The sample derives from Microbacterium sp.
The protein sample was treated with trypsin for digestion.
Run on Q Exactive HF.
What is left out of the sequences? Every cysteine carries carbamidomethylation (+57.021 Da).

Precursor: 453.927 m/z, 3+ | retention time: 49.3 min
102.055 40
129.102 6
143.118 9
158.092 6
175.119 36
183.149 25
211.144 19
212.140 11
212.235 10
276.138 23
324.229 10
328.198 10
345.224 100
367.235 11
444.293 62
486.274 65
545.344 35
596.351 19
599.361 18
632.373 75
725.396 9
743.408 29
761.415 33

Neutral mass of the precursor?
Taking the proton mass 1.00728 off the m/z and then multiplying by 3 gives 1358.759 Da.

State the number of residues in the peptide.
The peptide has 12 residues.

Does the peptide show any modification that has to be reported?
Yes. What should be reported: oxidation on M1.

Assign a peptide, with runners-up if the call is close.
#1 M[Oxidation]KPIIESTVGIR | high, 99%

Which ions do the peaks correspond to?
[(102.06, "Imm-E"), (158.09, "y1-NH3"), (175.12, "y1"), (183.15, "int PI-CO"), (211.14, "int PI"), (212.14, "b2-CH4SO"), (276.14, "b2"), (324.23, "int PII"), (328.20, "y3-NH3"), (345.22, "y3"), (444.29, "y4"), (486.27, "b4"), (545.34, "y5"), (599.36, "b5"), (632.37, "y6"), (743.41, "y7-H2O"), (761.42, "y7")]

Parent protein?
DUF6421 family protein (NMQ05_14960, A0ACD4B4T4, Microbacterium maritypicum), residues 464 to 475; it is shared, with other genes numbering 3.

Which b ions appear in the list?
b2, b4 and b5.

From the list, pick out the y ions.
y1, y3, y4, y5, y6 and y7.

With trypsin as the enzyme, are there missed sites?
Missed sites: 0.